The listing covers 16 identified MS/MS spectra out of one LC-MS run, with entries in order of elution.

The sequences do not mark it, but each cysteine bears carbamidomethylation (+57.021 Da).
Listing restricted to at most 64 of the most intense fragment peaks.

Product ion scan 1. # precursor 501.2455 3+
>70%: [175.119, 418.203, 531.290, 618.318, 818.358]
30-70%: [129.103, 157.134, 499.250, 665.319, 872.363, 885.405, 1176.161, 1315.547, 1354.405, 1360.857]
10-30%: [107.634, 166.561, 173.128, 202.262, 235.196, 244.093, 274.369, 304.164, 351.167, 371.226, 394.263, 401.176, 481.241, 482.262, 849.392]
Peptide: KPADSPSSNSLNER (probable, 90%)
Modified residues: none
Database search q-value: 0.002
Assigned peaks:
  175.119 y1
  244.093 internal NE
  304.164 y2
  401.176 y3-NH3
  418.203 y3
  481.241 b5-H2O
  499.250 b5
  531.290 y4
  618.318 y5
  665.319 b7-H2O

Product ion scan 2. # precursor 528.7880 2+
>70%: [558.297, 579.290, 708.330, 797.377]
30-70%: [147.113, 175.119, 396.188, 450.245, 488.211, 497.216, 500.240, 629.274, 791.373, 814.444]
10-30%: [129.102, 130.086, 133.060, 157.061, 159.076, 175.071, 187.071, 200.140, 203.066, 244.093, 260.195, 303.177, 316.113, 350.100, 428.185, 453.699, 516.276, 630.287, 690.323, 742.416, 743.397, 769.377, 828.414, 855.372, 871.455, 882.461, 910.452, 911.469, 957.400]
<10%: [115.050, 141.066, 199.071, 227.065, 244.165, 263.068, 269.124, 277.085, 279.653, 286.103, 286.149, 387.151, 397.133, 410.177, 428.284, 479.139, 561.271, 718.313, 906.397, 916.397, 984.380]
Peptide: RVEDEPAIK (probable, 90%)
Modified residues: none
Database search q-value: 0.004
Assigned peaks:
  129.102 y1-H2O
  130.086 y1-NH3
  147.113 y1
  260.195 y2
  428.284 y4
  500.240 b4
  629.274 b5
  708.330 b6-H2O
  769.377 a7
  797.377 b7
  882.461 y8-H2O
  910.452 b8
Looks chimeric with: SDM[Oxidation]EEFQR/2 at m/z 529.22, with y1 175.119, b2 203.066, y2 303.177, b3 350.100, y3 450.245, b4 479.139, y4 579.290

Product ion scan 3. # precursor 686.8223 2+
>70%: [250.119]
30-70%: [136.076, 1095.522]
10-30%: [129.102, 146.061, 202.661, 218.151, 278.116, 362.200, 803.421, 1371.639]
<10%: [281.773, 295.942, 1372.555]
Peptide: NYYENEVDKAK (probable, 90%)
Modified residues: none
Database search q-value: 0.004
Assigned peaks:
  129.102 y1-H2O
  136.076 imm(Y)
  218.151 y2
  250.119 a2
  278.116 b2
  803.421 y7
  1095.522 y9

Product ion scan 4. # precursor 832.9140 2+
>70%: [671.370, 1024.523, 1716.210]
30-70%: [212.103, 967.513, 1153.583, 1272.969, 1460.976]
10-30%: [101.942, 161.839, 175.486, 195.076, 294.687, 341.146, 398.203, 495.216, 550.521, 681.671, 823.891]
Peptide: NPTAQEGPAQPQDLAK (probable, 90%)
Modified residues: none
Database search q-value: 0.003
Assigned peaks:
  195.076 b2-NH3
  212.103 b2
  341.146 internal PQD
  398.203 internal PTAQ
  495.216 b5-NH3
  671.370 y6
  967.513 y9
  1024.523 y10
  1153.583 y11

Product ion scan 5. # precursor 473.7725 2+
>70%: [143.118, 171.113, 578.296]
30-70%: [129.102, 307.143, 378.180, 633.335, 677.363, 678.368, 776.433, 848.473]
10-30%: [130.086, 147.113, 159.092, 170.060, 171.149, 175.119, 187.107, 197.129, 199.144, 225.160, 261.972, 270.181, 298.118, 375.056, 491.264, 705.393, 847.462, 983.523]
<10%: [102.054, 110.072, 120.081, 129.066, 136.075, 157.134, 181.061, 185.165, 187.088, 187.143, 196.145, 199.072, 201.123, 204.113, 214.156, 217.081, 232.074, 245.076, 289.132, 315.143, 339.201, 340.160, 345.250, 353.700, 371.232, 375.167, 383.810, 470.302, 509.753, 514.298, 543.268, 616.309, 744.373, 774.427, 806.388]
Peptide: VAVVSLACK (confident, 99%)
Modified residues: only the fixed ones
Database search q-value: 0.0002
Assigned peaks:
  129.102 y1-H2O
  130.086 y1-NH3
  143.118 a2
  147.113 y1
  171.113 b2
  171.149 internal VV-CO
  187.107 internal VS
  199.144 internal VV
  201.123 internal SL
  232.074 internal AC
  270.181 b3
  289.132 y2-H2O
  307.143 y2
  378.180 y3
  491.264 y4
  578.296 y5
  677.363 y6
  776.433 y7
  847.462 y8

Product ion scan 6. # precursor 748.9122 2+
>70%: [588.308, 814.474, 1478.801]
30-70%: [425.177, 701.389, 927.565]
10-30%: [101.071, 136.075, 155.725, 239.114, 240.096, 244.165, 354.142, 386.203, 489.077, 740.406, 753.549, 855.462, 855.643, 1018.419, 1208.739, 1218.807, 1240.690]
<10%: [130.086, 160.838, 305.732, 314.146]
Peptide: QQNAQLLLGQQQK (probable, 90%)
Modified residues: none
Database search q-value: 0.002
Assigned peaks:
  101.071 a1
  130.086 y1-NH3
  239.114 b2-H2O
  240.096 b2-NH3
  314.146 internal QNA
  354.142 b3-NH3
  386.203 y3-NH3
  425.177 b4-NH3
  588.308 y5
  701.389 y6
  740.406 p-NH3(2+)
  814.474 y7
  927.565 y8
  1240.690 y11

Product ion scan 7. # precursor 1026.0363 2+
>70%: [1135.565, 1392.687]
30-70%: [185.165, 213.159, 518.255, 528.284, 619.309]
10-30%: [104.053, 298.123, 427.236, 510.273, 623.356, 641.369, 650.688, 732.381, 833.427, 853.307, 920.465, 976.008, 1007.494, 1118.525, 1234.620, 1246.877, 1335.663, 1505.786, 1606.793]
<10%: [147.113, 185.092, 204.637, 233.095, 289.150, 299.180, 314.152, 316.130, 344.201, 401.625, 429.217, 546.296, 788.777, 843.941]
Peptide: LVMTTIGTVQSSTLTNEQK (confident, 99%)
Modified residues: none
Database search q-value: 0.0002
Assigned peaks:
  104.053 imm(M)
  147.113 y1
  185.165 a2
  213.159 b2
  233.095 internal MT
  344.201 b3
  427.236 b4-H2O
  518.255 y4
  528.284 b5-H2O
  546.296 b5
  619.309 y5
  641.369 b6-H2O
  732.381 y6
  833.427 y7
  920.465 y8
  1007.494 y9
  1118.525 y10-NH3
  1135.565 y10
  1234.620 y11
  1335.663 y12
  1392.687 y13
  1505.786 y14

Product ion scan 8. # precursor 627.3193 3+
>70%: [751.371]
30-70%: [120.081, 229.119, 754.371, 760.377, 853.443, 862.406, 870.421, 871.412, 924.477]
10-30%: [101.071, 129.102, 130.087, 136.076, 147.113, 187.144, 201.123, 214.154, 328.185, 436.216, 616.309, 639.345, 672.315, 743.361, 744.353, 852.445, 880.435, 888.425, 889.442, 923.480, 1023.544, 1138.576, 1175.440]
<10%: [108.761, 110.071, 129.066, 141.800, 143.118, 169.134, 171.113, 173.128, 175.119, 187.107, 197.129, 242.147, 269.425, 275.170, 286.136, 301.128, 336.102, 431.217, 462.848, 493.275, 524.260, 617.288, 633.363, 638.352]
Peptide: QIYHFAQLQGNSAFQK (probable, 90%)
Modified residues: none
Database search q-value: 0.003
Assigned peaks:
  101.071 a1
  110.071 imm(H)
  120.081 imm(F)
  129.102 y1-H2O
  130.087 y1-NH3
  136.076 imm(Y)
  147.113 y1
  214.154 a2
  242.147 b2
  275.170 y2
  301.128 internal YH
  431.217 y8-H2O(2+)
  493.275 y4
  524.260 b4-H2O
  672.315 b5-NH3
  751.371 y7
  760.377 b6
  862.406 y8-NH3
  870.421 b7-H2O
  871.412 b7-NH3
  888.425 b7

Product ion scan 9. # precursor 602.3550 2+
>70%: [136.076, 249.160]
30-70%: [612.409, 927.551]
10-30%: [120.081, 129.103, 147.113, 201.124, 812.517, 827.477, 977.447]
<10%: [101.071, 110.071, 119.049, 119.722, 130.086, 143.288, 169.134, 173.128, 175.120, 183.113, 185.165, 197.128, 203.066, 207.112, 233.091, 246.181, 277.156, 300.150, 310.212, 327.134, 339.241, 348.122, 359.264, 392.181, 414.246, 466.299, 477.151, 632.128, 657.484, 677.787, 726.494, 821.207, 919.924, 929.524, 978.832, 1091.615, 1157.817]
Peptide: LYDSLGPVLVK (confident, 99%)
Modified residues: none
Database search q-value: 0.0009
Assigned peaks:
  129.103 y1-H2O
  130.086 y1-NH3
  136.076 imm(Y)
  147.113 y1
  169.134 internal PV-CO
  173.128 internal SL-CO
  183.113 internal SL-H2O
  197.128 internal PV
  201.124 internal SL
  203.066 internal DS
  246.181 y2
  249.160 a2
  277.156 b2
  310.212 internal PVL
  359.264 y3
  392.181 b3
  612.409 y6
  812.517 y8
  927.551 y9

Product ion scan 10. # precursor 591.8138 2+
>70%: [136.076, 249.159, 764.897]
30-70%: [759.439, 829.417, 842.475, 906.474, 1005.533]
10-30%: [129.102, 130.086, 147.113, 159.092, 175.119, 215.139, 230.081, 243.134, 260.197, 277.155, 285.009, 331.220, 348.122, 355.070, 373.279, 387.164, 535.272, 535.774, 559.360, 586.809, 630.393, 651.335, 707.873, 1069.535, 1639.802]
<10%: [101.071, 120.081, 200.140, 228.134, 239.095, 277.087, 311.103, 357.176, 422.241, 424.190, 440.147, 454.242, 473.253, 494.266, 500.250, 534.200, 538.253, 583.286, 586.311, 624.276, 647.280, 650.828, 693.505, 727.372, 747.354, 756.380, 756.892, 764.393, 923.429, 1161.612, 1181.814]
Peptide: IYM[Oxidation]EAWLLK (confident, 99%)
Modified residues: oxidation on M3
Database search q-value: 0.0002
Assigned peaks:
  129.102 y1-H2O
  130.086 y1-NH3
  136.076 imm(Y)
  147.113 y1
  159.092 imm(W)
  249.159 a2
  260.197 y2
  277.087 internal M[Oxidation]E
  277.155 b2
  311.103 internal YM[Oxidation]
  348.122 internal M[Oxidation]EA
  373.279 y3
  387.164 internal EAW
  424.190 b3
  440.147 internal YM[Oxidation]E
  500.250 internal EAWL
  534.200 internal M[Oxidation]EAW
  535.272 y8(2+)
  559.360 y4
  624.276 b5
  630.393 y5
  759.439 y6
  842.475 y7-CH4SO
  906.474 y7
  923.429 b7
  1005.533 y8-CH4SO
  1069.535 y8

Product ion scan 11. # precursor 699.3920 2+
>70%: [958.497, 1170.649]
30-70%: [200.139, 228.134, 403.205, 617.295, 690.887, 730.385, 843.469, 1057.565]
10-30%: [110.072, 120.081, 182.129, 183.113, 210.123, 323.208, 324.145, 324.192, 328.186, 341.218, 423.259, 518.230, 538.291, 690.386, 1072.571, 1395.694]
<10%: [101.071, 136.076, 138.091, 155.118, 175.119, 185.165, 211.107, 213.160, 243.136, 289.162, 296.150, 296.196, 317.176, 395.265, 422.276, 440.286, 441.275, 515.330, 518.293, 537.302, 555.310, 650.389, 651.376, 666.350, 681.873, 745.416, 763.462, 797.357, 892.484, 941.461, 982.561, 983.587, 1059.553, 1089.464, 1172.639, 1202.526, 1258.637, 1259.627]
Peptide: QVLVDLLVDNNR (confident, 99%)
Modified residues: none
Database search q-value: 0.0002
Assigned peaks:
  101.071 a1
  175.119 y1
  185.165 internal VL-CO
  200.139 a2
  210.123 b2-H2O
  211.107 b2-NH3
  213.160 internal VL
  228.134 b2
  289.162 y2
  323.208 b3-H2O
  324.192 b3-NH3
  328.186 internal LVD
  341.218 b3
  403.205 y3
  422.276 b4-H2O
  423.259 b4-NH3
  440.286 b4
  518.230 y4
  537.302 b5-H2O
  538.291 b5-NH3
  555.310 b5
  617.295 y5
  650.389 b6-H2O
  651.376 b6-NH3
  690.386 p-H2O(2+)
  730.385 y6
  843.469 y7
  941.461 y8-NH3
  958.497 y8
  1057.565 y9
  1170.649 y10
Looks chimeric with: LASHICDYELFQVEITR/3 at m/z 698.68, with y4 518.293, y6 745.416, b7 797.357, y7 892.484, b9 1089.464

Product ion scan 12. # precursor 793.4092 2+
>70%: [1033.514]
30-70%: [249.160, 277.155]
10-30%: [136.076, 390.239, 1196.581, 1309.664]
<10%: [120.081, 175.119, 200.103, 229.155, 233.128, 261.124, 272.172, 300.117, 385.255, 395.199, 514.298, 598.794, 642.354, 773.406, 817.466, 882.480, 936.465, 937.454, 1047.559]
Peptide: LYIYPYMQELPR (confident, 99%)
Modified residues: none
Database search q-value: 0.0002
Assigned peaks:
  136.076 imm(Y)
  175.119 y1
  233.128 internal YP-CO
  249.160 a2
  261.124 internal YP
  272.172 y2
  277.155 b2
  385.255 y3
  390.239 b3
  514.298 y4
  598.794 y9(2+)
  642.354 y5
  773.406 y6
  936.465 y7
  1033.514 y8
  1196.581 y9
  1309.664 y10

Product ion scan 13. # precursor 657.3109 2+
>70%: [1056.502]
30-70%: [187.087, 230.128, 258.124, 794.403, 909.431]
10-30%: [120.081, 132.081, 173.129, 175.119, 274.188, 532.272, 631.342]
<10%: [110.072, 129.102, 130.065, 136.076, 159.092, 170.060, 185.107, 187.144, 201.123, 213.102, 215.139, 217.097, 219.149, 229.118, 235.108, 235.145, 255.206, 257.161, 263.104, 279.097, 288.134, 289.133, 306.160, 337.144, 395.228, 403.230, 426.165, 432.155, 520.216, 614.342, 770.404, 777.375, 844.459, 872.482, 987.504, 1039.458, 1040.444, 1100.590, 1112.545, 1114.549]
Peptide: AWFDYVEEVR (confident, 99%)
Modified residues: none
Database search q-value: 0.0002
Assigned peaks:
  120.081 imm(F)
  136.076 imm(Y)
  159.092 imm(W)
  175.119 y1
  201.123 internal VE-CO
  229.118 internal VE
  230.128 a2
  235.108 internal FD-CO
  257.161 y2-NH3
  258.124 b2
  263.104 internal FD
  274.188 y2
  279.097 internal DY
  403.230 y3
  426.165 internal FDY
  520.216 b4
  532.272 y4
  631.342 y5
  777.375 y6-NH3
  794.403 y6
  909.431 y7
  1040.444 b8
  1056.502 y8

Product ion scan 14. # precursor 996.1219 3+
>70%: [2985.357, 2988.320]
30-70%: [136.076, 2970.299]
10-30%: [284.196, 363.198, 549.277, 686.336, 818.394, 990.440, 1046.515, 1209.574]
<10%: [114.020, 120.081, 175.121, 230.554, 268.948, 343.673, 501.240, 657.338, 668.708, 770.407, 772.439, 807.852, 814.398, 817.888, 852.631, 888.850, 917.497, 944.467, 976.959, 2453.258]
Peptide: RGVNETIFEYYVDDNGNWQHWSTR (probable, 90%)
Modified residues: none
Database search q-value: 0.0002
Assigned peaks:
  120.081 imm(F)
  136.076 imm(Y)
  175.121 y1
  343.673 y5(2+)
  363.198 y3
  549.277 y4
  657.338 b6
  686.336 y5
  770.407 b7
  807.852 y13(2+)
  814.398 y6
  917.497 b8
  990.440 p-NH3(3+)
  1046.515 b9
  1209.574 b10

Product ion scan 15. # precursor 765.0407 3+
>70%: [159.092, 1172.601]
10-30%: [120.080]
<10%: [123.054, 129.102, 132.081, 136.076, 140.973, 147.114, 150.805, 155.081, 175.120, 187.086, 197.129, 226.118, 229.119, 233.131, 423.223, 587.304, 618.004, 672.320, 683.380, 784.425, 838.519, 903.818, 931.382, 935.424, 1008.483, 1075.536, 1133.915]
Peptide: M[Oxidation]LVM[Oxidation]QSNVWPGAYTFIFEK (probable, 90%)
Modified residues: oxidation on M1 and oxidation on M4
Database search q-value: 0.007
Assigned peaks:
  120.080 imm(F)
  129.102 y1-H2O
  136.076 imm(Y)
  147.114 y1
  155.081 internal PG
  159.092 imm(W)
  197.129 b2-CH4SO
  226.118 internal PGA
  233.131 a2
  423.223 y3
  683.380 y5
  784.425 y6
  935.424 b8
  1008.483 y17-NH3(2+)
  1075.536 y9
  1172.601 y10

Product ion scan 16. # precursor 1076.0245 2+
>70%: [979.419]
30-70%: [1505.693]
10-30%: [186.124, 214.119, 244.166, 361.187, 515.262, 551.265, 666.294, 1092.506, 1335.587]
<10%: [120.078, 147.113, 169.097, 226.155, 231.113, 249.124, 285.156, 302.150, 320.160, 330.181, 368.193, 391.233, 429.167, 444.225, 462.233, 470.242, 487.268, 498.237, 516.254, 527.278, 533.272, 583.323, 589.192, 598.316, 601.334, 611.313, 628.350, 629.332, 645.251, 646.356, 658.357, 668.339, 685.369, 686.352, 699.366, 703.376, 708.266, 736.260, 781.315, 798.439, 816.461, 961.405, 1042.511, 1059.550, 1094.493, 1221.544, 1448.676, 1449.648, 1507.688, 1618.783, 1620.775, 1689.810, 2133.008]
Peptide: NVFTALGLNELPTDDCFPK (confident, 99%)
Modified residues: only the fixed ones
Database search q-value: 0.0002
Assigned peaks:
  147.113 y1
  186.124 a2
  214.119 b2
  226.155 y2-H2O
  231.113 internal FT-H2O
  244.166 y2
  249.124 internal FT
  285.156 internal GLN
  302.150 internal FTA-H2O
  320.160 internal FTA
  361.187 b3
  391.233 y3
  444.225 b4-H2O
  462.233 b4
  515.262 b5-H2O
  533.272 b5
  551.265 y4
  589.192 internal PTDDC
  628.350 b6-H2O
  629.332 b6-NH3
  646.356 b6
  666.294 y5
  685.369 b7-H2O
  686.352 b7-NH3
  703.376 b7
  736.260 internal PTDDCF
  781.315 y6
  816.461 b8
  961.405 y8-H2O
  979.419 y8
  1042.511 b10-NH3
  1059.550 b10
  1092.506 y9
  1221.544 y10
  1335.587 y11
  1448.676 y12
  1505.693 y13
  1618.783 y14
  1689.810 y15

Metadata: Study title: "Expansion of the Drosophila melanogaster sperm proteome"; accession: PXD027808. The sample was taken from Drosophila melanogaster. Proteomic analysis of sperm isolated from seminal vesicles of Drosophila melanogaster males to expand the sperm proteome. Sperm came from 7-day-old virgin and mated males, about 300 males pooled per replicate, with two biological replicates per condition planned. The sample: strain: w1118; material: sperm from seminal vesicles; time: 7 days old; medium: cornmeal medium. The sample was digested using trypsin. The peptides were measured on Q Exactive.